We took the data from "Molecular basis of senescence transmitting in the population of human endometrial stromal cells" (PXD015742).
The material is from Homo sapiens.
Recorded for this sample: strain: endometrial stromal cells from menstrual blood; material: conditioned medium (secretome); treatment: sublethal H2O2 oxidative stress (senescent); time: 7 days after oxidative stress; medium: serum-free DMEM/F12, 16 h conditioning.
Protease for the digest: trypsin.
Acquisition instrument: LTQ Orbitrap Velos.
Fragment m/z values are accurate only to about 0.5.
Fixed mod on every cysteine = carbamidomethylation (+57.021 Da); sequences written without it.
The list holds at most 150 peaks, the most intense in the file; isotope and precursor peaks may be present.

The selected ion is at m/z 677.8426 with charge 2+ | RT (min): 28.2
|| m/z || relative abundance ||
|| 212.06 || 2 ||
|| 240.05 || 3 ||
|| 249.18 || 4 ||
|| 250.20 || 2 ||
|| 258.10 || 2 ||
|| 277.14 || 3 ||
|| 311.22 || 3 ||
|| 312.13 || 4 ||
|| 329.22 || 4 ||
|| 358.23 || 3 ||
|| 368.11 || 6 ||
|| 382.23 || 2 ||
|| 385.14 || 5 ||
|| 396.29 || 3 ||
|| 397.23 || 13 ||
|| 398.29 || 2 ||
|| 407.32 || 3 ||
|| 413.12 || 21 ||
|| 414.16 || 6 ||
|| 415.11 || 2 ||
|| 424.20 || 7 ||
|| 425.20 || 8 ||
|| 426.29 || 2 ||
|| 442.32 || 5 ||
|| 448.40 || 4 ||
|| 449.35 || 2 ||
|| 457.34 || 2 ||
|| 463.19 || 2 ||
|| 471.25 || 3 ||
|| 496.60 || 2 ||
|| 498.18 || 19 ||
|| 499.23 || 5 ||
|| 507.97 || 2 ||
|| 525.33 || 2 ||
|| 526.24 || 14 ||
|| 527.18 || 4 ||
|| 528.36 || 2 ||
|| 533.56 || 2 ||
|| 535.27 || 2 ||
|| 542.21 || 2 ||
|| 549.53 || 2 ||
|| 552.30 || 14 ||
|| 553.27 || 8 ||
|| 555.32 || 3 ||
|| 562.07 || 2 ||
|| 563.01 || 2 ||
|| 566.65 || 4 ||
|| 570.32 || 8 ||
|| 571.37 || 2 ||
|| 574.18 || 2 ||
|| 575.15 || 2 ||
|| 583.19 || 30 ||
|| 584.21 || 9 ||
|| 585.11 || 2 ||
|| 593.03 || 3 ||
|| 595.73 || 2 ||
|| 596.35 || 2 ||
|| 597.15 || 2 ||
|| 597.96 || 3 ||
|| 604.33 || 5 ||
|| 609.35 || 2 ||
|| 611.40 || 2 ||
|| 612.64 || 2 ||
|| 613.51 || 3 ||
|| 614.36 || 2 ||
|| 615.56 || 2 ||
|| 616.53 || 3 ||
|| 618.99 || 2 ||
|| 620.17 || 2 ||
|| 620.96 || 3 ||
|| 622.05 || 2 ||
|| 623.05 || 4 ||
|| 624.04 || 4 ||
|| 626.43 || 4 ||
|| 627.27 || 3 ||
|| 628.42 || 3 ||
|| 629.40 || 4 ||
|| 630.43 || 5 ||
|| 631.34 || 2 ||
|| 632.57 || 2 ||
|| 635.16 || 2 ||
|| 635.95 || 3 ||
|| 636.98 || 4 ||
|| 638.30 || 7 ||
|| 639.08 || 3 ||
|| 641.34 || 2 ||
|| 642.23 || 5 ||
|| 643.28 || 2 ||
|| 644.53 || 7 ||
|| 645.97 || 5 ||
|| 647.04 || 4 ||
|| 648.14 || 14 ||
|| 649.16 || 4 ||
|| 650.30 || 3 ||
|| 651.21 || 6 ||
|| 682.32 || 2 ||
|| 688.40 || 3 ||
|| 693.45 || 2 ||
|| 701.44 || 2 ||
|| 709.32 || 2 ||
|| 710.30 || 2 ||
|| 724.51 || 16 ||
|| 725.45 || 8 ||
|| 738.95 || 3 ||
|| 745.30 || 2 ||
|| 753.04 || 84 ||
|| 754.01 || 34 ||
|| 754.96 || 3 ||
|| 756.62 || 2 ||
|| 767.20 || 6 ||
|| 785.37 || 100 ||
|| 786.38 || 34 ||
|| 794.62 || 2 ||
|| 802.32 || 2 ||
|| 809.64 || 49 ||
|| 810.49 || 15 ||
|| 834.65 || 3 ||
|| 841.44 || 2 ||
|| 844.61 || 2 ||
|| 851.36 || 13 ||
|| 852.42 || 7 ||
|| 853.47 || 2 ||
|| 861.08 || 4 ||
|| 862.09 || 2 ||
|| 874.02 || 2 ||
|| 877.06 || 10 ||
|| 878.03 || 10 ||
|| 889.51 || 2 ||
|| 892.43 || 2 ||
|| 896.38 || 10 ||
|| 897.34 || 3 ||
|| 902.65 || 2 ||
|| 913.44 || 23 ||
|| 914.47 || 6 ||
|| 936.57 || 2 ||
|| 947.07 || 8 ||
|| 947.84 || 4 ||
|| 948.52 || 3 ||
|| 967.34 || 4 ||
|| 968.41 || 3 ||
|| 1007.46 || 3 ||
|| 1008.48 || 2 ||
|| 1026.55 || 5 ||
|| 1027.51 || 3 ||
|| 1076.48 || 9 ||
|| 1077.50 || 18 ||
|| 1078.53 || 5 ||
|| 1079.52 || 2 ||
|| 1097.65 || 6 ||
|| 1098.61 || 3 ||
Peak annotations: 358.23 is y4; 471.25 is y5 +I; 688.40 is y7 +GC; 785.37 is y8 +P; 913.44 is y9 +Q; 1097.65 is y11 +AI; 329.22 is b3 +QEA; 442.32 is b4 +I; 570.32 is b5 +Q; 724.51 is b7 +PG; 896.38 is y9-NH3; 240.05 is b2-H2O; 311.22 is b3-H2O; 312.13 is b3-NH3; 424.20 is b4-H2O; 425.20 is b4-NH3; 552.30 is b5-H2O; 426.29 is b4-NH3 isotope; 571.37 is b5 isotope; 725.45 is b7 isotope; 786.38 is y8 isotope; 897.34 is y9-NH3 isotope; 914.47 is y9 isotope; 1098.61 is y11 isotope
Call: QEAIQPGCIGGPK
Estimated confidence: secure
Elemental formula: C57H95N17O19S
Error: -0.3 ppm
Share of listed intensity explained: 29%
Measured neutral mass: 1353.671 Da
Order not shown by the fragments: Q1-E2, G10-K13